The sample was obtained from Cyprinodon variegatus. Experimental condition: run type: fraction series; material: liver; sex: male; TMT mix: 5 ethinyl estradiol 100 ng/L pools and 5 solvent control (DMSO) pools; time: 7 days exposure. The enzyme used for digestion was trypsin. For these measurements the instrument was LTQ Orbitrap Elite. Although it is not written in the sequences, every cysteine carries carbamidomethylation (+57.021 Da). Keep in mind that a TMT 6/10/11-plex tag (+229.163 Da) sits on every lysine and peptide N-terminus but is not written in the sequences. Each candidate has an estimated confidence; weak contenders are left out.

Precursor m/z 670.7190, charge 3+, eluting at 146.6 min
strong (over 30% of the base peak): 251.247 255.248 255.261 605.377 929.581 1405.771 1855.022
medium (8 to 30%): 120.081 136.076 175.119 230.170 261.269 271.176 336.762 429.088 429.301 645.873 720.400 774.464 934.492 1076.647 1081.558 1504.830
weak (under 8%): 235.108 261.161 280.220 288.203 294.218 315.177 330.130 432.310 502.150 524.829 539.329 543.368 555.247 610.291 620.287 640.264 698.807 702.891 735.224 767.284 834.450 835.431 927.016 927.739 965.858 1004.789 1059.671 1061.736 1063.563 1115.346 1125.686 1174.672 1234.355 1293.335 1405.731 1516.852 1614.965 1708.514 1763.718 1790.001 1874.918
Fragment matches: {"175.119": "y1 +R", "288.203": "y2 +I", "605.377": "y5 +VAF", "720.400": "y6 +D", "835.431": "y7 +D", "934.492": "y8 +V", "1081.558": "y9 +F", "294.218": "b1++ +K", "929.581": "b4 +LND", "1076.647": "b5 +F", "645.873": "b7++ +VD", "1405.771": "b8 +D", "1504.830": "b9 +V", "271.176": "y2-NH3", "1063.563": "y9-H2O", "261.161": "internal FI", "330.130": "internal VDD", "120.081": "imm F", "230.170": "intact tag"}
Rank 1: KLNDFVDDVAFIR, very high
Formula: C87[13C]8H150N20[15N]2O25
Calculated monoisotopic mass: 2009.1352 Da
Error: +0.0 ppm
Bonds covered: 9 of 12
From protein: Alpha-1,4 glucan phosphorylase (A0A3Q2CIL7)
Protein's organism: Cyprinodon variegatus
Neutral mass: 2009.135 Da